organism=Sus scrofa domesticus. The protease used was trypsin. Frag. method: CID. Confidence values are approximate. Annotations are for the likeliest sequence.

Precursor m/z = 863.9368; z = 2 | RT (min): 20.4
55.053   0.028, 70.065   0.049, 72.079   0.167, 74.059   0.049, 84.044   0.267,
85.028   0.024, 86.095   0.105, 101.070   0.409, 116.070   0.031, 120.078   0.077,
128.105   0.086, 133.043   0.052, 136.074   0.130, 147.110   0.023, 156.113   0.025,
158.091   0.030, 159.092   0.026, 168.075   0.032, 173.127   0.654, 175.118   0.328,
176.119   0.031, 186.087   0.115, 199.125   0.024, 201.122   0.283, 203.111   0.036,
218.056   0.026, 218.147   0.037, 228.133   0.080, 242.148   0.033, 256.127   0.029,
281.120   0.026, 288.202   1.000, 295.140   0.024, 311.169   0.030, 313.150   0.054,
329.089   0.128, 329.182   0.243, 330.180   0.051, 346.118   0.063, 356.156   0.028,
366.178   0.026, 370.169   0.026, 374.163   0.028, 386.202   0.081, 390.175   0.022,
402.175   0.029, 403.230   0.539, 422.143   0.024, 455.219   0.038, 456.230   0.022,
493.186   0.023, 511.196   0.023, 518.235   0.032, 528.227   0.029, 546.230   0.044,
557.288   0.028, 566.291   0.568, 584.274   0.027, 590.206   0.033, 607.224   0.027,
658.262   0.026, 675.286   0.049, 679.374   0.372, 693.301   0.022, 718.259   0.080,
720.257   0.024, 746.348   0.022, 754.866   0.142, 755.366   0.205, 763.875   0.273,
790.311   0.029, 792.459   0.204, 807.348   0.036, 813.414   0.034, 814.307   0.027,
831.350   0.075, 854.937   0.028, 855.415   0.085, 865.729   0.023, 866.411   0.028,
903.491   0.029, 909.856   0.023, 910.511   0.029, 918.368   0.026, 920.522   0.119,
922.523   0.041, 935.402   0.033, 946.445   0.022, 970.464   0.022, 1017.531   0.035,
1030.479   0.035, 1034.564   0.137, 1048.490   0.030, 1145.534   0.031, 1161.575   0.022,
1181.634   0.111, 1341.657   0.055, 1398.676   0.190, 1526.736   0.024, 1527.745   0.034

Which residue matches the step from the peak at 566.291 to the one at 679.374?
Gap: 113.083 | Match: leucine or isoleucine (L/I) | Residue mass: 113.084

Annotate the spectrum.
175.118 y1 | 288.202 y2 | 403.230 y3 | 566.291 y4 | 679.374 y5 | 792.459 y6 | 920.522 y7 | 1034.564 y8 | 1181.634 y9 | 1341.657 y10 | 1398.676 y11 | 1526.736 y12 | 763.875 y12(2+) | 813.414 y13(2+) | 201.122 b2 | 329.182 b3 | 386.202 b4 | 546.230 b5 | 693.301 b6 | 807.348 b7 | 935.402 b8 | 1048.490 b9 | 1161.575 b10 | 158.091 y1-NH3 | 903.491 y7-NH3 | 1017.531 y8-NH3 | 754.866 y12-H2O(2+) | 755.366 y12-NH3(2+) | 311.169 b3-H2O | 528.227 b5-H2O | 675.286 b6-H2O | 790.311 b7-NH3 | 918.368 b8-NH3 | 1030.479 b9-H2O | 74.059 a1 | 173.127 a2 | 518.235 a5 | 854.937 precursor-H2O(2+) | 855.415 precursor-NH3(2+) | 186.087 QG internal | 228.133 VQ internal | 242.148 QL internal | 346.118 QGC(cam) internal | 390.175 FNQ internal | 493.186 QGC(cam)F internal | 72.079 V immonium | 84.044 Q-NH3 immonium | 86.095 L/I immonium | 101.070 Q immonium | 120.078 F immonium | 133.043 C(cam) immonium | 136.074 Y immonium | 176.119 y1 isotope | 1527.745 y12 isotope

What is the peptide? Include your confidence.
#1 TVQGC(cam)FNQLLYDIR (prob. 0.99)

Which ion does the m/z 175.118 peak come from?
The ion at m/z 175.118 is y1, corresponding to the last residue (R), charge 1+.

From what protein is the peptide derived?
Tetraspanin-1 (A0A8D1JIX7), residues 486 to 499 (shared; other genes: 4).